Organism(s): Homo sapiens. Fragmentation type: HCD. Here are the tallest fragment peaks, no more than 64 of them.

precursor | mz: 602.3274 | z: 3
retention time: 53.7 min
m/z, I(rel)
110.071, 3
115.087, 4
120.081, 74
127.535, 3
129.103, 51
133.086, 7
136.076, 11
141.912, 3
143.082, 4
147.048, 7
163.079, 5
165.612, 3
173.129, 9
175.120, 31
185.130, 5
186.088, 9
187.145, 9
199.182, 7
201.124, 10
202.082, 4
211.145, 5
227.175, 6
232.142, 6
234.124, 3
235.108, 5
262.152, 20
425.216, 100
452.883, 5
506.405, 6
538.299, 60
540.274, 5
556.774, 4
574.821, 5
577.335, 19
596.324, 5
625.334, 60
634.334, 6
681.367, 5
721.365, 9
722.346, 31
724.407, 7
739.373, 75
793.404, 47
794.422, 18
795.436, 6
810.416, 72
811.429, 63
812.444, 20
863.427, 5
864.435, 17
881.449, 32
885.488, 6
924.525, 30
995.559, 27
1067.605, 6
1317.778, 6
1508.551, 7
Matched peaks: 175.120 = y1 | 262.152 = y2 | 425.216 = y3 | 538.299 = y4 | 625.334 = y5 | 739.373 = y6 | 810.416 = y7 | 881.449 = y8 | 577.335 = b5 | 724.407 = b6 | 811.429 = b7 | 924.525 = b8 | 995.559 = b9 | 634.334 = b12 2+ | 721.365 = y6-H2O | 722.346 = y6-NH3 | 863.427 = y8-H2O | 864.435 = y8-NH3 | 794.422 = b7-NH3 | 596.324 = precursor-H2O 3+ | 115.087 = internal-AA-CO | 143.082 = internal-AA | 173.129 = internal-LS-CO | 185.130 = internal-LA | 186.088 = internal-AN | 201.124 = internal-LS | 202.082 = internal-NS | 235.108 = internal-SF | 120.081 = F immonium | 136.076 = Y immonium
Proposed sequence: KTLSFFSLAANSLYSR, 99%
Modifications: none; Share of listed intensity explained: 77%; Bonds covered: 11 of 15; Observed mass: 1803.960 Da; Order not fixed by the main ion series: K1-F5